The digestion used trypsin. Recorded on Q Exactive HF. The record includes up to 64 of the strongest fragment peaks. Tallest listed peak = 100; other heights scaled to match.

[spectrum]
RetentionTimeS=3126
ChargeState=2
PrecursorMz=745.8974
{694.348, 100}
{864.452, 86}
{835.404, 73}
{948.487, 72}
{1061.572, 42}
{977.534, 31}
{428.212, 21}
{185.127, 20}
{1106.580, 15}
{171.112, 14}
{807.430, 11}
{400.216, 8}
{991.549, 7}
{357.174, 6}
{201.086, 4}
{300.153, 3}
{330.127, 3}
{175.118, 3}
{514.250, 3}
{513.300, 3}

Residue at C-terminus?
The residue is arginine (R).

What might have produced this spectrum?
{"LAAEELGLPTSAYR": "99%"}

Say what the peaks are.
int LG at 171.112 | y1 at 175.118 | b2 at 185.127 | int AE at 201.086 | int ELG at 300.153 | int AEE at 330.127 | int PTSA at 357.174 | b5 at 514.250 | y6 at 694.348 | y7 at 807.430 | y8 at 864.452 | y9 at 977.534 | y10 at 1106.580